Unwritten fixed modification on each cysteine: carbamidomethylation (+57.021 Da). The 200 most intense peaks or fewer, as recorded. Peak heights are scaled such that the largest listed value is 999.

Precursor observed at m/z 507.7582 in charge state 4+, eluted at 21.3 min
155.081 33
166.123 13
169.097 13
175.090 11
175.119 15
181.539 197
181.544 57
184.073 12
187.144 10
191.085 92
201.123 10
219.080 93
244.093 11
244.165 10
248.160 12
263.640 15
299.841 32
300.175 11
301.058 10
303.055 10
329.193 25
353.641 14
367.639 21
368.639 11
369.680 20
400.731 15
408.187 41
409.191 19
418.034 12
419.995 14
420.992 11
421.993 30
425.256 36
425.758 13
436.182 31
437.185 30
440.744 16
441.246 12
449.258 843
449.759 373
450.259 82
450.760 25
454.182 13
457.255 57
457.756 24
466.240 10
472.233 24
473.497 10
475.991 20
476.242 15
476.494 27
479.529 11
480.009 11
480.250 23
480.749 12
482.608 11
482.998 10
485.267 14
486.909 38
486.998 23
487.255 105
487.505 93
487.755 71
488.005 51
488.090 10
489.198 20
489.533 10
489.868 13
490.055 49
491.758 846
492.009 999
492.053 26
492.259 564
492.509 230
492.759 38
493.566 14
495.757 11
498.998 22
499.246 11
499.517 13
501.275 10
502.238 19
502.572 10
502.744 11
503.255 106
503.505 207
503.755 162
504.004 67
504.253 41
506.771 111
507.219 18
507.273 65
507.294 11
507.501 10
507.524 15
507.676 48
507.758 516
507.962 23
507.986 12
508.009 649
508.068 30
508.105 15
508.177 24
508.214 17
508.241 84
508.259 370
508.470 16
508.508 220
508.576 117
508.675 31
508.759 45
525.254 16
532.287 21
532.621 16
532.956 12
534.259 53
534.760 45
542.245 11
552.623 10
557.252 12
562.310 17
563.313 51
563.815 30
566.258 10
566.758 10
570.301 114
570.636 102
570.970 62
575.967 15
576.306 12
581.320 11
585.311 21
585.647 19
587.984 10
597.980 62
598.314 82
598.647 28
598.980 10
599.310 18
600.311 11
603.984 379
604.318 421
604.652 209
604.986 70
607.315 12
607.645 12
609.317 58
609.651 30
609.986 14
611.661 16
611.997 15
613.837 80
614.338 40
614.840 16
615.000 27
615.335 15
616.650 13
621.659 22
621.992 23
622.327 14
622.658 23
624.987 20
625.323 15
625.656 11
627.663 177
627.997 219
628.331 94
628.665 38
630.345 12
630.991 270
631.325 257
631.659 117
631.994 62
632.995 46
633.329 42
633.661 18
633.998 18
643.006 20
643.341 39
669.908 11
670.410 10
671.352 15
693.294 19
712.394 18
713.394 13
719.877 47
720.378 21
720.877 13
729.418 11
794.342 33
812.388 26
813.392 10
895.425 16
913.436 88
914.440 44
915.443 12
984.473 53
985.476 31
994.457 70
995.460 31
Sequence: M[Oxidation]ATNRPDTLDPALMRPGR - firm
Modifications: oxidation on M1
Calculated monoisotopic mass: 2027.0041 Da
Error: -0.2 ppm
Intensity explained: 63%
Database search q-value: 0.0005
Protein's organism: Homo sapiens
Termini: one end was not made by the enzyme
Residues the ladder does not order: L9-D10, L13-R15, P16-G17
Interpreted peaks: 155.081: b2-CH4SO, 175.119: y1, 191.085: a2, 219.080: b2, 299.841: y8^3, 300.175: y8^3 iso1, 329.193: y3, 400.731: y7^2, 440.744: y8-NH3^2, 441.246: y8-NH3^2 iso1, 449.258: y8^2, 449.759: y8^2 iso1, 450.259: y8^2 iso2, 450.760: y8^2 iso3, 480.250: y13^3, 491.758: precursor-CH4SO^4, 492.009: precursor-CH4SO^4 iso1, 492.259: precursor-CH4SO^4 iso2, 492.509: precursor-CH4SO^4 iso3, 503.255: precursor-H2O^4, 503.505: precursor-NH3^4, 503.755: precursor-NH3^4 iso1, 504.004: precursor-NH3^4 iso2, 504.253: precursor-NH3^4 iso3, 507.758: precursor^4, 508.009: precursor^4 iso1, 532.287: y14^3, 532.621: y14^3 iso1, 532.956: y14^3 iso2, 542.245: internal PDTLD, 557.252: b10-H2O^2, 563.313: y10^2, 563.815: y10^2 iso1, 566.258: b10^2, 566.758: b10^2 iso1, 570.301: y15^3, 570.636: y15^3 iso1, 570.970: y15^3 iso2, 599.310: y5-NH3, 600.311: y5-NH3 iso1, 603.984: y16^3, 604.318: y16^3 iso1, 604.652: y16^3 iso2, 604.986: y16^3 iso3, 613.837: y11^2, 614.338: y11^2 iso1, 614.840: y11^2 iso2, 627.663: y17^3, 627.997: y17^3 iso1, 628.331: y17^3 iso2, 628.665: y17^3 iso3, 671.352: y12^2, 712.394: y6-NH3, 713.394: y6-NH3 iso1, 719.877: y13^2, 720.378: y13^2 iso1, 720.877: y13^2 iso2, 729.418: y6

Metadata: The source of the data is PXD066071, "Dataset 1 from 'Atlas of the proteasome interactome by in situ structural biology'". Taxonomy: Homo sapiens. Cells crosslinked with SDA and UV, streptavidin pull-down, TEV elution, digestion; peptides fractionated by size exclusion (Superdex 30) then SCX; Orbitrap Eclipse, BoxCar acquisition, optional FAIMS. Sample details: treatment: in situ SDA crosslinking with UV; fraction: SEC fraction 8. Peptides were generated by digestion with trypsin. Instrument | Orbitrap Eclipse.